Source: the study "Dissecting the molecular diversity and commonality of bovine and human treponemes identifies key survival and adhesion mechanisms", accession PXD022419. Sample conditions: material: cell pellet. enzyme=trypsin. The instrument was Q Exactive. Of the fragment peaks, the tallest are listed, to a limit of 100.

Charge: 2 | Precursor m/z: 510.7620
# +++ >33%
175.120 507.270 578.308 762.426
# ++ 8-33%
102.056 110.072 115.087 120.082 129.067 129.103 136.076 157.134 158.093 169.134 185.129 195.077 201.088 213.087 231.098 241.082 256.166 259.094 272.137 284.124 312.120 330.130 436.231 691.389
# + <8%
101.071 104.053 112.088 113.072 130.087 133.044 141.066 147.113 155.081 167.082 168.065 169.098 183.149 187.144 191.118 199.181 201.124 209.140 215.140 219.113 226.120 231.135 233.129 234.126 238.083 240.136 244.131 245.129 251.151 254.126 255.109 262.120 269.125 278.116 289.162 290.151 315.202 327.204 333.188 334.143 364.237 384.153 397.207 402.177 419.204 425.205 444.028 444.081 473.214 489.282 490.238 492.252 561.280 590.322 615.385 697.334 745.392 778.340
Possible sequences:
  EEALAAFNR [firm]
Mods: none | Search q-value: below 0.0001 | From protein: Tetratricopeptide repeat protein (HMPREF9195_00764, A0AA87TFE4) | Location: 281-289 | Order not fixed by the main ion series: none
Labelled peaks:
| m/z | ion |
|---|---|
| 175.12 | y1 |
| 289.16 | y2 |
| 436.23 | y3 |
| 507.27 | y4 |
| 578.31 | y5 |
| 691.39 | y6 |
| 762.43 | y7 |
| 259.09 | b2 |
| 330.13 | b3 |
| 158.09 | y1-NH3 |
| 272.14 | y2-NH3 |
| 419.20 | y3-NH3 |
| 490.24 | y4-NH3 |
| 561.28 | y5-NH3 |
| 745.39 | y7-NH3 |
| 241.08 | b2-H2O |
| 312.12 | b3-H2O |
| 425.21 | b4-H2O |
| 102.06 | a1 |
| 231.10 | a2 |
| 157.13 | int. AL-CO |
| 185.13 | int. AL |
| 191.12 | int. AF-CO |
| 201.09 | int. EA |
| 219.11 | int. AF |
| 234.13 | int. FN-CO |
| 256.17 | int. ALA |
| 262.12 | int. FN |
| 290.15 | int. AAF |
| 327.20 | int. ALAA |
| 112.09 | immonium R-NH3 |
| 120.08 | immonium F |